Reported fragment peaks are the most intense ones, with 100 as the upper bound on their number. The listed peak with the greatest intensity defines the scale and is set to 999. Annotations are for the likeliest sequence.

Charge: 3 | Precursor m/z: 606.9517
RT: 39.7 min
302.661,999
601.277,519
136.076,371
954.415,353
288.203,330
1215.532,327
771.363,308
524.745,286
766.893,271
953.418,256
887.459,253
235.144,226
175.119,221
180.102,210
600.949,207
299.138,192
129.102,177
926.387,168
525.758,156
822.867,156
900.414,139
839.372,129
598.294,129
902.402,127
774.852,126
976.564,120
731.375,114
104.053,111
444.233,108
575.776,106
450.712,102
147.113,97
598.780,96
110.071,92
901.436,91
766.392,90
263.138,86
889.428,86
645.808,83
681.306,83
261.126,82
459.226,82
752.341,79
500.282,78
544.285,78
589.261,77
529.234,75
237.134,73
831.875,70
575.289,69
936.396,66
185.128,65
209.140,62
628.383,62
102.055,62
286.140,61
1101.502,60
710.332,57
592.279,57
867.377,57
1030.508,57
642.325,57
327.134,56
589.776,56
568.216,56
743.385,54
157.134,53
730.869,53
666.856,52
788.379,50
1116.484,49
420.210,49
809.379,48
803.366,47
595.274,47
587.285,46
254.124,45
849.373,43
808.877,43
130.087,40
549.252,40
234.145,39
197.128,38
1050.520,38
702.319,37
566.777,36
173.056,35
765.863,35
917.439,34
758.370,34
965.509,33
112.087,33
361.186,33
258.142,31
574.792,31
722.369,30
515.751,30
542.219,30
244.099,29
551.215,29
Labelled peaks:
102.055 Imm-E
104.053 Imm-M
112.087 Imm-R-17
175.119 y1
254.124 b2-17
302.661 y5(2+)
361.186 y3
450.712 y8-17(2+)
459.226 y8(2+)
524.745 y9(2+)
529.234 b4
587.285 y5-17
589.261 y10(2+)
600.949 precursor-18(3+)
601.277 precursor-17(3+)
642.325 b5
645.808 y11(2+)
702.319 y6-17
710.332 y12(2+)
771.363 b6
774.852 y13(2+)
803.366 y7-17
822.867 b14(2+)
900.414 y8-17
902.402 b7
917.439 y8
1215.532 b10
Sequence: NREEIEMPTDSRGER
Est. probability: 0.99
Not ruled out: none
Elemental formula: C71H119N25O29S | Precursor mass error: +0.4 ppm | Matched intensity: 39% | Backbone bonds with an ion: 9 of 14 | Measured neutral mass: 1817.833 Da | Order taken from the database: N1-R2, P8-D10, S11-R12, G13-E14

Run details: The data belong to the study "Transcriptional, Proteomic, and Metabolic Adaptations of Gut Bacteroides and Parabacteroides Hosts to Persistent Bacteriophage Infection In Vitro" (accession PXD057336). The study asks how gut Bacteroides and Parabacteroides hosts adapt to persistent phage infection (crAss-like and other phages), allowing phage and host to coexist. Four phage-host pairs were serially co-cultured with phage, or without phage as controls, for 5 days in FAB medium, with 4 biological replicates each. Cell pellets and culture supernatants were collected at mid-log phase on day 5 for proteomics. Cleaved with trypsin. Instrument used: Orbitrap Exploris 480. Fragmentation used: HCD.